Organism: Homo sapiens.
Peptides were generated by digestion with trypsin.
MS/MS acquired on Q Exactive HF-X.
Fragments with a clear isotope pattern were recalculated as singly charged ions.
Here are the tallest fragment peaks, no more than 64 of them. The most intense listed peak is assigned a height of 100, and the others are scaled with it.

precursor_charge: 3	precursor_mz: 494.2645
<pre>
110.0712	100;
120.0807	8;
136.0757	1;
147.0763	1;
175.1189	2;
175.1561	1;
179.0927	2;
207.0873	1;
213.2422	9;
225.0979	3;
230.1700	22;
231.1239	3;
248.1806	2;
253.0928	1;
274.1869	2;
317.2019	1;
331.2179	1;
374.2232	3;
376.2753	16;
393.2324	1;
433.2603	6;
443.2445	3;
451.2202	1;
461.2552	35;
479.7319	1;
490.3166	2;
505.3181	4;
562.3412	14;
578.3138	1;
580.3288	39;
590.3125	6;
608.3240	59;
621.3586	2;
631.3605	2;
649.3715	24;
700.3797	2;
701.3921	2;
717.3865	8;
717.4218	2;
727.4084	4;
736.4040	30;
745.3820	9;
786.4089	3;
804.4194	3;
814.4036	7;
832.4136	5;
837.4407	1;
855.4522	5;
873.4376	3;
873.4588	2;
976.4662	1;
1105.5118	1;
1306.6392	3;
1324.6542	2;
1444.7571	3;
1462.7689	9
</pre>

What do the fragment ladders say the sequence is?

The neutral mass calculated from the precursor m/z 494.2645 and charge 3+ is 1479.772 Da.

For the y series, read from the C-terminus and start from water plus a proton (19.018):
y1 376.2753: +357.2575 = K(+229.16)
y2 505.3181: +129.0428 = E
y3 562.3412: +57.0231 = G
y4 649.3715: +87.0303 = S
y5 736.4040: +87.0325 = S
y6 873.4588: +137.0548 = H
What is left from the last y ion to MH+: 607.32 = residues left unassigned

b ions in order from the N-terminus, measured from a proton (1.007):
b1 317.2019: +316.1946 = S with the terminal +229.16
b2 374.2232: +57.0213 = G
b3 461.2552: +87.0320 = S
b4 608.3240: +147.0688 = F
b5 745.3820: +137.0580 = H
b6 832.4136: +87.0316 = S
b8 976.4662: +144.0526 = a gap that fits G + S (order open)
b9 1105.5118: +129.0456 = E
Mass difference, last b ion to MH+ minus H2O: 357.26 = K(+229.16)

The spectrum is assigned to [TMT6plex]-SGSFHSSGEK[TMT6plex], calculated mass 1479.772 Da.

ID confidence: confident
Fragment annotation:
y1: 376.2753
y2: 505.3181
y3: 562.3412
y4: 649.3715
y5: 736.4040
y6: 873.4588
b1: 317.2019
b2: 374.2232
b3: 461.2552
b4: 608.3240
b5: 745.3820
b6: 832.4136
b8: 976.4662
b9: 1105.5118
y4-H2O: 631.3605
y6-H2O: 855.4522
b3-H2O: 443.2445
b4-H2O: 590.3125
b6-H2O: 814.4036
b7-H2O²⁺: 451.2202
b8-H2O²⁺: 479.7319
a3: 433.2603
a4: 580.3288
a5: 717.3865
a6: 804.4194
int(HS-H2O): 207.0873
int(HS): 225.0979
Imm-H: 110.0712
Imm-F: 120.0807
tag ion: 230.1700